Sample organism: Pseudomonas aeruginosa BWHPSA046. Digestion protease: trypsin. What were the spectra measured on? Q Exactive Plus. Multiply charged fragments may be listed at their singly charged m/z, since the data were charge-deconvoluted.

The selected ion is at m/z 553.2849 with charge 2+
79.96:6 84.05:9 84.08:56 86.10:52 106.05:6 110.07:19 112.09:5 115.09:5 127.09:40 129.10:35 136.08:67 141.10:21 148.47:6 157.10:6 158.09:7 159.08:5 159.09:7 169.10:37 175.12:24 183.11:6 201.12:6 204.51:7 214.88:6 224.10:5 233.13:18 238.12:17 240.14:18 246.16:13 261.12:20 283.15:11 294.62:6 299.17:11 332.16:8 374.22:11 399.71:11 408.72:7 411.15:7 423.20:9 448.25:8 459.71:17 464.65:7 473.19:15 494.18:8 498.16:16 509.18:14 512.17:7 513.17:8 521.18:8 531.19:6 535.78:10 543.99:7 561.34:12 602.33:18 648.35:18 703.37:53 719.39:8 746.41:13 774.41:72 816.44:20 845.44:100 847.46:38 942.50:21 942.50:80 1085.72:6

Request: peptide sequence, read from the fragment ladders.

Neutral mass 1104.555 Da (precursor m/z 553.2849, 2+).

y-ion series, C-terminus onward, starting at 19.018 (water plus a proton):
y1 175.12: +156.10 = R
y2 246.16: +71.04 = A
y3 374.22: +128.06 = Q
y5 602.33: +228.11 = a gap that fits D + L/I, or E + V, or M + P (order open)
y6 703.37: +101.04 = T
y7 774.41: +71.04 = A
y8 845.44: +71.03 = A
y9 942.50: +97.06 = P
What remains between the final y ion and the whole peptide (MH+)? 163.06 = Y

b ladder, read from the N-terminal end, beginning with a proton (1.007):
b2 261.12: +260.11 = a gap that fits L/I + M(+15.99), or P + Y (order open)
b3 332.16: +71.04 = A

These steps get as far as YPAAT(228.11 Da)QAR, leaving the gaps open.

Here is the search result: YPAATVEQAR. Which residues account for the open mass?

228.11 Da is VE, whose residues add up to 228.111.
The peptide's calculated mass is 1104.556 Da.

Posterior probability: 0.99
Peaks accounted for:
y1	175.12
y2	246.16
y3	374.22
y5	602.33
y6	703.37
y7	774.41
y8	845.44
y9	942.50
b2	261.12
b3	332.16
y1-NH3	158.09
a2	233.13
internal-PA-CO	141.10
internal-PA	169.10
internal-TV-H2O	183.11
internal-TV	201.12
internal-PAA	240.14
imm. E-H2O	84.05
imm. R-NH3	112.09
imm. Y	136.08